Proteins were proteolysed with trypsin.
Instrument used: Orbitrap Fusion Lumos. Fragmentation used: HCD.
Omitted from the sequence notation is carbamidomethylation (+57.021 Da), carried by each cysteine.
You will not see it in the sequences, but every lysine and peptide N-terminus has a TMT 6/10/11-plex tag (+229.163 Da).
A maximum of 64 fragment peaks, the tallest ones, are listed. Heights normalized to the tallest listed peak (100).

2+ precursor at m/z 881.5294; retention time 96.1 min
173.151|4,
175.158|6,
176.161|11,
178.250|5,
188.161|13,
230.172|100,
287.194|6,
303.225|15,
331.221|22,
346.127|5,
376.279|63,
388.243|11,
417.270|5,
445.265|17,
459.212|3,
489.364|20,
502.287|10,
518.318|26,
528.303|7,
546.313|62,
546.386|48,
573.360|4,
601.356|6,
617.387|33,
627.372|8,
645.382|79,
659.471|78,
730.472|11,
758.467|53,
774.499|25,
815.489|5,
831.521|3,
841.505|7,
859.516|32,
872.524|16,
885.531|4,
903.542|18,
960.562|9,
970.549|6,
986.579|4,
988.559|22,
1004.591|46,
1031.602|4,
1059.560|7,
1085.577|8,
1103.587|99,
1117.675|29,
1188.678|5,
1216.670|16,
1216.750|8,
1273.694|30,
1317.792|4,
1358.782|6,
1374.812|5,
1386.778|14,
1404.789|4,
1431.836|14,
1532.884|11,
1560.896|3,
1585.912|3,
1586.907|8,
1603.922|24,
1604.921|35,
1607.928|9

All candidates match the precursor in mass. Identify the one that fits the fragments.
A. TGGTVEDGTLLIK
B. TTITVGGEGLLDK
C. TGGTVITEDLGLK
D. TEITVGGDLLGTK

C, sequence TGGTVITEDLGLK.

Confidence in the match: 0.99
Annotation: tag ion at 230.172; b9 at 1103.587; b5 at 645.382; y4 at 659.471; y1 at 376.279; b4 at 546.313; b6 at 758.467; y3 at 546.386; y7 at 1004.591; a5 at 617.387; b7 at 859.516; b11 at 1273.694; y8 at 1117.675; a4 at 518.318; y5 at 774.499; b1 at 331.221; b8 at 988.559; y2 at 489.364; y6 at 903.542; b3 at 445.265; b10 at 1216.670; prec-H2O++ at 872.524; a1 at 303.225; y12 at 1431.836; b12 at 1386.778; b2 at 388.243; a6 at 730.472; a8 at 960.562; b5-H2O at 627.372; b9-H2O at 1085.577; y9 at 1216.750; b4-H2O at 528.303; b7-H2O at 841.505; b8-H2O at 970.549; a12 at 1358.782; a10 at 1188.678; a3 at 417.270; internal TED at 346.127; y11 at 1374.812; y10 at 1317.792; y6-H2O at 885.531; y7-H2O at 986.579; a7 at 831.521; internal ITED at 459.212